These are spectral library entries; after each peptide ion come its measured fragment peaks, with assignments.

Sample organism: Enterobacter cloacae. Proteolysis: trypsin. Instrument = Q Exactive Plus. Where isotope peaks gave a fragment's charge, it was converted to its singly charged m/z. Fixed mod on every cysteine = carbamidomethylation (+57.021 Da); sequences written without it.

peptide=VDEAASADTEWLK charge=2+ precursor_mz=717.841
102.056 : 150 <Imm-E>
129.103 : 86 <y1-H2O>
130.087 : 65 <y1-NH3>
147.113 : 152 <y1>
169.097 : 159
173.092 : 132 <int. EA-CO>
175.119 : 110
187.108 : 284 <a2>
197.129 : 163
201.087 : 337 <int. EA>
215.103 : 670 <b2>
215.139 : 406
217.082 : 100 <int. DT>
232.112 : 59
243.134 : 180
245.077 : 288 <int. DE>
260.197 : 108 <y2>
272.125 : 116 <int. EAA>
316.115 : 447 <int. DEA>
330.131 : 60
344.146 : 390 <b3>
369.180 : 51
387.150 : 194 <int. DEAA>
415.184 : 147 <b4>
433.254 : 68
446.277 : 272 <y3>
484.202 : 49
504.195 : 69
546.339 : 89
575.321 : 91 <y4>
617.376 : 167
645.409 : 78
676.367 : 287 <y5>
685.398 : 61
688.415 : 95
689.414 : 138
690.272 : 61
788.404 : 154
791.395 : 290 <y6>
802.501 : 53
814.402 : 54
831.410 : 107
832.425 : 59
861.972 : 56
862.435 : 420 <y7>
901.489 : 65
902.518 : 58
903.547 : 106
927.468 : 55
944.492 : 186
949.465 : 999 <y8>
1014.573 : 73
1020.500 : 871 <y9>
1031.585 : 58
1057.570 : 57
1091.537 : 410 <y10>
1151.629 : 57
1220.584 : 190 <y11>
1335.609 : 144 <y12>
1748.912 : 102
1765.930 : 131
1791.909 : 79
1821.996 : 73
1847.964 : 57
Reliability: confident

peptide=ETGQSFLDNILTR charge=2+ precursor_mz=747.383
120.082 : 124 <Imm-F>
129.067 : 37
130.066 : 24
136.076 : 120
140.071 : 61
147.114 : 31
159.091 : 46
169.061 : 37
170.093 : 44
175.120 : 123 <y1>
185.093 : 90
186.088 : 215 <int. GQ>
195.077 : 94
198.089 : 27
201.124 : 24
203.104 : 85 <a2>
207.113 : 25 <int. SF-CO>
213.088 : 125 <b2-H2O>
218.097 : 27
224.104 : 24
228.099 : 26
231.098 : 72 <b2>
235.109 : 38 <int. SF>
238.083 : 26
255.110 : 26 <int. GQS-H2O>
256.093 : 45
269.126 : 35 <int. TGQ-H2O>
270.107 : 42 <b3-H2O>
273.120 : 35 <int. GQS>
276.168 : 158 <y2>
279.098 : 27
287.136 : 251 <int. TGQ>
305.146 : 43
348.121 : 25
370.173 : 31
380.158 : 39
389.252 : 205 <y3>
398.168 : 125 <b4-H2O>
416.178 : 24 <b4>
450.164 : 47
467.191 : 96
468.178 : 56
485.201 : 138 <b5-H2O>
502.338 : 66 <y4>
572.308 : 32
586.254 : 38
614.255 : 49
616.381 : 348 <y5>
731.408 : 568 <y6>
832.458 : 24
844.493 : 741 <y7>
847.448 : 25
988.484 : 30
991.562 : 630 <y8>
1044.543 : 100
1060.583 : 69 <y9-H2O>
1078.594 : 999 <y9>
1188.642 : 62 <y10-H2O>
1189.624 : 27 <y10-NH3>
1206.650 : 50 <y10>
1233.570 : 26
1246.655 : 43 <y11-NH3>
1263.677 : 198 <y11>
1265.672 : 30
Reliability: confident

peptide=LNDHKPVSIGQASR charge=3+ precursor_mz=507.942
110.072 : 235 <Imm-H>
115.087 : 60
119.082 : 44
120.081 : 113
129.103 : 279
130.087 : 73
136.076 : 255
145.097 : 78
147.113 : 117
158.093 : 50 <y1-NH3>
167.056 : 72
169.134 : 52
173.129 : 127
175.119 : 237 <y1>
181.098 : 55
183.113 : 100
200.104 : 154 <int. QA>
228.135 : 57 <b2>
253.094 : 118 <int. DH>
258.147 : 42 <int. SIG>
266.162 : 83 <int. HK>
289.163 : 54
293.630 : 103
294.183 : 41
299.063 : 46
301.059 : 270
333.189 : 157 <y3>
367.143 : 51
381.190 : 44 <int. DHK>
402.982 : 43
419.038 : 44
419.995 : 43
420.995 : 293
426.223 : 162
431.704 : 69
432.743 : 62
437.235 : 43 <b8-H2O++>
446.238 : 63 <b8++>
461.247 : 97 <y4>
468.222 : 45
480.222 : 53 <b4>
485.689 : 58
501.242 : 64 <y5-NH3>
518.270 : 999 <y5>
586.254 : 236
608.321 : 106 <b5>
631.353 : 248 <y6>
704.861 : 45
705.376 : 42 <b6>
710.351 : 53
718.386 : 266 <y7>
719.370 : 154
749.315 : 651
776.443 : 133
806.491 : 110
818.418 : 77
891.469 : 79 <b8>
914.505 : 566 <y9>
919.575 : 56
976.565 : 111
1179.662 : 51 <y11>
1302.729 : 83
1408.739 : 70 <y13>
1415.816 : 102
Reliability: confident